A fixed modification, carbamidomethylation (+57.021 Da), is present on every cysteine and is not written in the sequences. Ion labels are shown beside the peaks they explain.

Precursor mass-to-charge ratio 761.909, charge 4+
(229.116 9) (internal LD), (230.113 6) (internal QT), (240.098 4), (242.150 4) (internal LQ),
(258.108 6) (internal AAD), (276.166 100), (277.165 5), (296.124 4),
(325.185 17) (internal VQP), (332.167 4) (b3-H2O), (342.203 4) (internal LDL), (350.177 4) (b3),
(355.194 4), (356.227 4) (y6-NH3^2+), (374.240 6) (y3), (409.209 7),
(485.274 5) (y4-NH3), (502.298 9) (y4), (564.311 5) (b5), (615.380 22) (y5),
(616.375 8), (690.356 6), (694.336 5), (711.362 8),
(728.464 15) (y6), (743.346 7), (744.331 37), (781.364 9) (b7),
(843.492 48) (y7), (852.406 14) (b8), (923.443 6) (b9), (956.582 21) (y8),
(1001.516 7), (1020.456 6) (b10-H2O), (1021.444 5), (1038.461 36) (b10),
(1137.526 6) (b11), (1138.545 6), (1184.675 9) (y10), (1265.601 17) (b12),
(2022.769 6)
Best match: (+42.01)-AHVTLGCAADVQPVQTGLDLLDILQQVK (confidence 85%)
Monoisotopic mass: 3043.6012 Da
Backbone bonds with an ion: 15 of 27
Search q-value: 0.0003
Observed mass: 3043.607 Da
Residues the ladder does not order: A1-V3, T4-L5, G6-C7, P13-L18, D19-L20, Q26-K28

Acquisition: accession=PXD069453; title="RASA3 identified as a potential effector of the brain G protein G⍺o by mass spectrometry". This one is from Mus musculus. Conditions of this sample: material: whole brain lysate immunoprecipitate; treatment: anti-Gαo IP, GTPγS; dose: 100 µM nucleotide; extract: gel plug in-gel tryptic digest. Digested with trypsin. For these measurements the instrument was Q Exactive Plus.